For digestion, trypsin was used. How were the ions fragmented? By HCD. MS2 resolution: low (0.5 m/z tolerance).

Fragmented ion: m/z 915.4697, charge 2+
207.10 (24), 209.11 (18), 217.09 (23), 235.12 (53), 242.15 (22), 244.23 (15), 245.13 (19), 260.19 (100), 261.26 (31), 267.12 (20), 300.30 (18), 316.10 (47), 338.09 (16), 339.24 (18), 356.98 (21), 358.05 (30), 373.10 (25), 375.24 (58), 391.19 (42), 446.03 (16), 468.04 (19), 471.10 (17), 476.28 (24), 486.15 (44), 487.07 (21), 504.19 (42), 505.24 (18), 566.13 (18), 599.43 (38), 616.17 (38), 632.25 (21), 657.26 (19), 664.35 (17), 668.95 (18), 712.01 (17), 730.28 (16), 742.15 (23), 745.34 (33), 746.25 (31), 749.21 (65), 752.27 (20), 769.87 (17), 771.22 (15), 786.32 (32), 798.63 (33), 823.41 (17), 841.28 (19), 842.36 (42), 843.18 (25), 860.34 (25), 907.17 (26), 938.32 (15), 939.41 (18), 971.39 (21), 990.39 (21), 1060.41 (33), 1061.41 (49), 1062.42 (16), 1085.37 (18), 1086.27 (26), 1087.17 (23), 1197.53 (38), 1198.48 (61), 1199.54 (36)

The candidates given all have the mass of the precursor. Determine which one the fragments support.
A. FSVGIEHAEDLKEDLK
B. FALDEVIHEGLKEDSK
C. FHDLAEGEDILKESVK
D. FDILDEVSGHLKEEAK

It is A, FSVGIEHAEDLKEDLK.

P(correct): 0.99
Assigned peaks:
207.10: a2
217.09: b2-H2O
235.12: b2
242.15: y2-H2O
260.19: y2
316.10: b3-H2O
373.10: b4-H2O
375.24: y3
391.19: b4
476.28: a5
504.19: y4 or b5
599.43: y10^2
632.25: y5
745.34: y6
749.21: y13^2
752.27: b7-H2O
798.63: y14^2
823.41: b8-H2O
841.28: b8
860.34: y7
971.39: y8-H2O
1060.41: y9
1085.37: b10
1197.53: y10
1198.48: b11
1199.54: b11 iso1